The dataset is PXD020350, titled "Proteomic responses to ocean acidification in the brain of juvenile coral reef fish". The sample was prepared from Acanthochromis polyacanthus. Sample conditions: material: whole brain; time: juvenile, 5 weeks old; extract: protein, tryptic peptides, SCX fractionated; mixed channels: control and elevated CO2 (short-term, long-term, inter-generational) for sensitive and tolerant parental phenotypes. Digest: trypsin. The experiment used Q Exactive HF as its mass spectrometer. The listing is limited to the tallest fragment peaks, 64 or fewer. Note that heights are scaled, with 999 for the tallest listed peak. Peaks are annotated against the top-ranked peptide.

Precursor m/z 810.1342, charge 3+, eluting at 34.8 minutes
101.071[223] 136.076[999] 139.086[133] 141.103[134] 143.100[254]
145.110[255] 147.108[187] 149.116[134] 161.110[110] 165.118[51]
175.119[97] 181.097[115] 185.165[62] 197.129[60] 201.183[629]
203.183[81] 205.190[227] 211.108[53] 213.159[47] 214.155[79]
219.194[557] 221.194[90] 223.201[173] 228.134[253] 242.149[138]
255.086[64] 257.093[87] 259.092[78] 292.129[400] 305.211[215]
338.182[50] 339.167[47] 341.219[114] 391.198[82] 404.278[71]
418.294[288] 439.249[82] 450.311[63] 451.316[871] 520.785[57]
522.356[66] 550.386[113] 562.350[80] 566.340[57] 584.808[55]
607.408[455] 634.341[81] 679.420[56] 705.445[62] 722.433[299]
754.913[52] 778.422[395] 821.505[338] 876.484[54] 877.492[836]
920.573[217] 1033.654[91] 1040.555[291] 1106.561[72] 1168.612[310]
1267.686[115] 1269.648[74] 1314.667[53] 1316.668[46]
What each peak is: 136.08 -> imm(Y), 451.32 -> y1, 877.49 -> b6, 607.41 -> y3, 292.13 -> internal YQ, 778.42 -> b5, 821.51 -> y5, 1168.61 -> b8, 722.43 -> y4, 1040.56 -> b7, 418.29 -> b1, 228.13 -> internal QV, 101.07 -> imm(Q), 920.57 -> y6, 305.21 -> cleaved tag, 242.15 -> internal QL, 1267.69 -> b9, 341.22 -> internal VQL, 550.39 -> y2, 1033.65 -> y7, 391.20 -> internal VYQ, 562.35 -> b3, 214.16 -> internal QL-CO, 185.17 -> internal LV-CO, 213.16 -> internal LV
Proposed peptide: (+304.21)-LGSSEVYQVQLVVDGVK(+304.21)
Probability correct: 99%
Precursor error: -1.1 ppm
Share of listed intensity explained: 61%
Protein match: creatine kinase (A0A3Q1F100)
Position in protein: 342-358
Observed mass: 2427.381 Da
Residues the ladder does not order: G2-S3, S4-E5